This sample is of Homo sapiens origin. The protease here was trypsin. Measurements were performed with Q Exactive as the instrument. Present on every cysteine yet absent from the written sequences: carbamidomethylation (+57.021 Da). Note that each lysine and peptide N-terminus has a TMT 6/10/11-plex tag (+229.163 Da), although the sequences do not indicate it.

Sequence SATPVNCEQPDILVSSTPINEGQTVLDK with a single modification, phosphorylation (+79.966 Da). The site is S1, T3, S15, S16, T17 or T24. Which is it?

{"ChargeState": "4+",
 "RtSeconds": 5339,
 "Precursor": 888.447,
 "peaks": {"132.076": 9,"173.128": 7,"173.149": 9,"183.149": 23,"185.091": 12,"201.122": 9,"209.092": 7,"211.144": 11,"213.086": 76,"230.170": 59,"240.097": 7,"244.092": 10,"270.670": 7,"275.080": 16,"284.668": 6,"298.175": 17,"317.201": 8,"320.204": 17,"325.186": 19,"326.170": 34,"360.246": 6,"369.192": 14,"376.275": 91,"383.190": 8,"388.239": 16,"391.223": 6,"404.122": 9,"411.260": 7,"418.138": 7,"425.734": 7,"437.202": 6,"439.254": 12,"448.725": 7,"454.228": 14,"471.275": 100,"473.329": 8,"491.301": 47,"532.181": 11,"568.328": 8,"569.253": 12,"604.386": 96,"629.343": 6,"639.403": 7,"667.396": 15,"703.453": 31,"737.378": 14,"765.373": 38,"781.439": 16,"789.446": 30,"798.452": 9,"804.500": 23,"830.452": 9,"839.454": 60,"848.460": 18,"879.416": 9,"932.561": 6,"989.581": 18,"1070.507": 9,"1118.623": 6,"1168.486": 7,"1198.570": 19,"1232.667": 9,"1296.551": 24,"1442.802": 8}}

It is T3, and not S1, that fits b1 at 317.201 and b2 at 388.239. Compatible with b3 at 569.253, b5 at 765.373 and b9 at 1296.551: T3. Not compatible: S15. The site that agrees with b3 at 569.253, b5 at 765.373 and b9 at 1296.551 is T3 and not S16. The modification is assigned to T3: SAT(ph)PVNCEQPDILVSSTPINEGQTVLDK.

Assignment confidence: secure, 99%
Interpreted peaks:
| m/z | ion |
|---|---|
| 173.128 | int. TV-CO |
| 183.149 | int. PI-CO |
| 185.091 | int. PD-CO |
| 201.122 | int. TV |
| 211.144 | int. PI |
| 213.086 | int. PD |
| 230.170 | whole tag |
| 244.092 | int. NE |
| 275.080 | int. NC |
| 317.201 | b1 |
| 325.186 | int. PIN |
| 326.170 | int. PDI |
| 360.246 | a2 |
| 376.275 | y1 |
| 388.239 | b2 |
| 404.122 | int. NCE |
| 418.138 | int. CEQ |
| 439.254 | int. PDIL |
| 454.228 | int. QPDI |
| 471.275 | b3-H3PO4 |
| 491.301 | y2 |
| 532.181 | int. NCEQ |
| 568.328 | b4-H3PO4 |
| 569.253 | b3 |
| 604.386 | y3 |
| 667.396 | b5-H3PO4 |
| 703.453 | y4 |
| 737.378 | a5 |
| 765.373 | b5 |
| 781.439 | b6-H3PO4 |
| 804.500 | y5 |
| 879.416 | b6 |
| 932.561 | y6 |
| 989.581 | y7 |
| 1070.507 | b8-H3PO4 |
| 1118.623 | y8 |
| 1168.486 | b8 |
| 1198.570 | b9-H3PO4 |
| 1232.667 | y9 |
| 1296.551 | b9 |
| 1442.802 | y11 |